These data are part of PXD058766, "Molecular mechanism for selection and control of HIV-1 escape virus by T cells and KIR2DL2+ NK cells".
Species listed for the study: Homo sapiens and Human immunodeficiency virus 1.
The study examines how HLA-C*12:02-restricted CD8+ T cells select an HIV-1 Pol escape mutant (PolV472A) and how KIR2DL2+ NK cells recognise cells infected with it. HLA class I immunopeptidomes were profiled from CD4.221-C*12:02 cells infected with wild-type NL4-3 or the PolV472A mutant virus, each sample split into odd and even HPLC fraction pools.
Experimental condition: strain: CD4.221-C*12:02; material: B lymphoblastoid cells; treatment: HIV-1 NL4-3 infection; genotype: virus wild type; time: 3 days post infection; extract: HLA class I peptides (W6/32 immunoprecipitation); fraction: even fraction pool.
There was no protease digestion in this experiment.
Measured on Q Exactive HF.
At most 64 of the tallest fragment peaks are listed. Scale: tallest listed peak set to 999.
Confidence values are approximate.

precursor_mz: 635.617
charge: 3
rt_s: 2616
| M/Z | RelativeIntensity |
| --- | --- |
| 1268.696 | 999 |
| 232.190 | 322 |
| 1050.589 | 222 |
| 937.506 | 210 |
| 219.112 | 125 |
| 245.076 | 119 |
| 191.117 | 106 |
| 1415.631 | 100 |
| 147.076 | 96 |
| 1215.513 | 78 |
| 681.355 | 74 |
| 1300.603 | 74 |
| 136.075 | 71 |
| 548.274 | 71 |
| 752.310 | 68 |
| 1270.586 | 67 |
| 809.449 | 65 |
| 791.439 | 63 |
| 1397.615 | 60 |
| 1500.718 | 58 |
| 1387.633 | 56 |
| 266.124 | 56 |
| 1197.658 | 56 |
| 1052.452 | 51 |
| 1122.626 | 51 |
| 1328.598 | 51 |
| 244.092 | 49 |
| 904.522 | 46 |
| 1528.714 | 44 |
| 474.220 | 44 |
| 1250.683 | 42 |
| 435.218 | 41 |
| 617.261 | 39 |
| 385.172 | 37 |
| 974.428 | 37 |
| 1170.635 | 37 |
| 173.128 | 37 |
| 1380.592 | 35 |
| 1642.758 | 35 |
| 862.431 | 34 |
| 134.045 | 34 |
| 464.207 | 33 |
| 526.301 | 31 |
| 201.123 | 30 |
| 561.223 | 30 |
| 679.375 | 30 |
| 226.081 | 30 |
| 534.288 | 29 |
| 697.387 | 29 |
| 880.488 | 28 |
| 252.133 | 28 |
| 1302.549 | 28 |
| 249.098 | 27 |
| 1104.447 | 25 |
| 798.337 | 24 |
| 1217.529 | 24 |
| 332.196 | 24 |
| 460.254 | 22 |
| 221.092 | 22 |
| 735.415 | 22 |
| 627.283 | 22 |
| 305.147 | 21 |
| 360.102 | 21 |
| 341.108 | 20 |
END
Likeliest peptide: HQHAYDGKDYISLNED
Reliability: 99%
Lower-ranked matches: n/a
Matched intensity: 24%
Backbone bonds with an ion: 10 of 15
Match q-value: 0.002
Neutral mass: 1903.829 Da
Explained peaks: 134.045 -> y1, 136.075 -> immonium Y, 245.076 -> y2-H2O, 249.098 -> b2-NH3, 266.124 -> b2, 360.102 -> y3-NH3, 385.172 -> b3-H2O, 474.220 -> b4, 752.310 -> b6, 1052.452 -> b9, 1215.513 -> b10, 1300.603 -> a11, 1328.598 -> b11, 1387.633 -> a12, 1397.615 -> b12-H2O, 1415.631 -> b12, 1500.718 -> a13, 1528.714 -> b13, 1642.758 -> b14